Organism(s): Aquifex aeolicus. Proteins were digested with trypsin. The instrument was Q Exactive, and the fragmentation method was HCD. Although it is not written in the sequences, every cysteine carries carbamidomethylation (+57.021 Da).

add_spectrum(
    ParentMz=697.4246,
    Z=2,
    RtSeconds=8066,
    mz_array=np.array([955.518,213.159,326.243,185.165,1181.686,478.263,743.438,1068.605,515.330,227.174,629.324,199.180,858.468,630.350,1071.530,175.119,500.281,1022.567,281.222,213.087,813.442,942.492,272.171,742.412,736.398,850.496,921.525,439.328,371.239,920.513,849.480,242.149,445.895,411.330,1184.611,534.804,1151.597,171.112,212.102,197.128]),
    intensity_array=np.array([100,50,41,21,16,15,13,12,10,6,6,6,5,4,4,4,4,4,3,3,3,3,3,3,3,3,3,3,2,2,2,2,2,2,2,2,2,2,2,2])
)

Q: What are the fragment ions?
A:
y1 +R	175.119
y4 +VQL	515.330
y5 +D	630.350
y6 +I	743.438
y7 +D	858.468
y8 +P	955.518
y8++	478.263
y9 +L	1068.605
y9++	534.804
y10 +L	1181.686
b2 +VI	213.159
b3 +L	326.243
b4 +L	439.328
a2	185.165
a4	411.330
int(IL-CO)	199.180
int(PD)	213.087
int(IL)	227.174
int(QL)	242.149

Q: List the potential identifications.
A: VILLPDIDVQLR
Confidence: confident, 99%

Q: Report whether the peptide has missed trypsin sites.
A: None were missed.

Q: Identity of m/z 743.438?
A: The peak at m/z 743.438 is the ion y6, which here means the last 6 residues (IDVQLR), charge 1+.